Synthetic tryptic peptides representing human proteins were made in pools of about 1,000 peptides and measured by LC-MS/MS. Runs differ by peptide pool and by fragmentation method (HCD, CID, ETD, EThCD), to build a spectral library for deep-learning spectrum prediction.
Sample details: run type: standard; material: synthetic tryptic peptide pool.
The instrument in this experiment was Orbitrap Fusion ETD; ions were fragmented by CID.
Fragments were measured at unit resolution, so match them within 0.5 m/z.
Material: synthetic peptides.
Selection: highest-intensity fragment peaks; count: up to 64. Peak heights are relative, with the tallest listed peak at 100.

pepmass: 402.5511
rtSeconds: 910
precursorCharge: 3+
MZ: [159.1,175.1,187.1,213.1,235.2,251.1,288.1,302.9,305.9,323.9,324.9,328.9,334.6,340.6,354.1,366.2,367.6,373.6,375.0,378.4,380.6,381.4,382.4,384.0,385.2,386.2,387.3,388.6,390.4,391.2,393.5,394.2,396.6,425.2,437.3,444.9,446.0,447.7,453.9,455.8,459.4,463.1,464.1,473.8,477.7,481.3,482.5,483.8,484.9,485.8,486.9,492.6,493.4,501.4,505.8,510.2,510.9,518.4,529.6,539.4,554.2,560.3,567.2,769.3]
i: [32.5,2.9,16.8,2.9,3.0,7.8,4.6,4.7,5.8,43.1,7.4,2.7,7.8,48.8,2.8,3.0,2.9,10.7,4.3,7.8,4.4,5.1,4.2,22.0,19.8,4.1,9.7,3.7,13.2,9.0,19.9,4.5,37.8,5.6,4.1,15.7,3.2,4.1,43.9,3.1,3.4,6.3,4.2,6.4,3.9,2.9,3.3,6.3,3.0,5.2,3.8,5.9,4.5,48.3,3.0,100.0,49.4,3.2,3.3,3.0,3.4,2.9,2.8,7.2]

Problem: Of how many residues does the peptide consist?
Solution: Residues: 10.

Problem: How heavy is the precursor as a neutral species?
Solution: That works out to 1204.631 Da: (m/z − 1.00728) × 3.

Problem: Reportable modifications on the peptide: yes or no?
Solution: None to report.

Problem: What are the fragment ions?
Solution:
159.1	a2
175.1	y1
187.1	b2
288.1	y2
340.6	y8^3
373.6	y9^3
391.2	b7^2
396.6	parent-H2O^3
425.2	y3
437.3	b4
444.9	y7-H2O^2
453.9	y7^2
501.4	y8-H2O^2
510.2	y8^2
554.2	y4
769.3	y6

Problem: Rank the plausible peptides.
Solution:
  SVLHTNEHLR [firm, 99%]

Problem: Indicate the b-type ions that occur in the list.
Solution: b2, b4 and b7.

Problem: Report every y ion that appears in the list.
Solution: y1, y2, y3, y4, y6, y7, y8 and y9.

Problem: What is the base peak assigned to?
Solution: The signal at m/z 510.2 corresponds to y8^2, namely the last 8 residues (LHTNEHLR), charge 2+.